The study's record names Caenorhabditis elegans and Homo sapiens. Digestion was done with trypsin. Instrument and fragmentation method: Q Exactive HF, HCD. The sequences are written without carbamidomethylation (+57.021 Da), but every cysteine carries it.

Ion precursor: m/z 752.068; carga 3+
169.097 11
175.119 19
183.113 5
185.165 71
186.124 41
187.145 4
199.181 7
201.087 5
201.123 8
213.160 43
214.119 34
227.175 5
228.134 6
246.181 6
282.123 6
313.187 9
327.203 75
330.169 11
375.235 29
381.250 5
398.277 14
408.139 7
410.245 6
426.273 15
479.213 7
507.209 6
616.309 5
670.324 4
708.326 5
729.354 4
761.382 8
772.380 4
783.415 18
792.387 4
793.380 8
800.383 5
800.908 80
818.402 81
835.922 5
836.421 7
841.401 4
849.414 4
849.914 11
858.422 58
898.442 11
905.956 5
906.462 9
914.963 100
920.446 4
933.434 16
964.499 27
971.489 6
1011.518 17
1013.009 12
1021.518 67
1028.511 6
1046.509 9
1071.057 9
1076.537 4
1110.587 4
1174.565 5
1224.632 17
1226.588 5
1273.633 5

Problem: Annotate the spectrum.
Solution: 175.119 [y1], 183.113 [int VT-H2O], 185.165 [a2], 186.124 [int VN-CO], 201.123 [int VT], 213.160 [b2], 214.119 [int VN], 228.134 [int VQ], 313.187 [int VNV], 327.203 [b3], 375.235 [y3], 398.277 [a4], 426.273 [b4], 761.382 [y7], 792.387 [y15-NH3²⁺], 800.383 [y8-H2O], 800.908 [y15²⁺], 818.402 [y8], 849.414 [y16-H2O²⁺], 849.914 [y16-NH3²⁺], 858.422 [y16²⁺], 905.956 [y17-H2O²⁺], 906.462 [y17-H2O²⁺ iso1], 914.963 [y17²⁺], 933.434 [y9], 964.499 [y18²⁺], 1013.009 [y19-NH3²⁺], 1021.518 [y19²⁺], 1028.511 [y10-H2O], 1046.509 [y10], 1071.057 [y20²⁺], 1174.565 [y11], 1273.633 [y12]

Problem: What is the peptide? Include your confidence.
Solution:
* IVNVIDGNRVQIDGPSSDVTR [confident]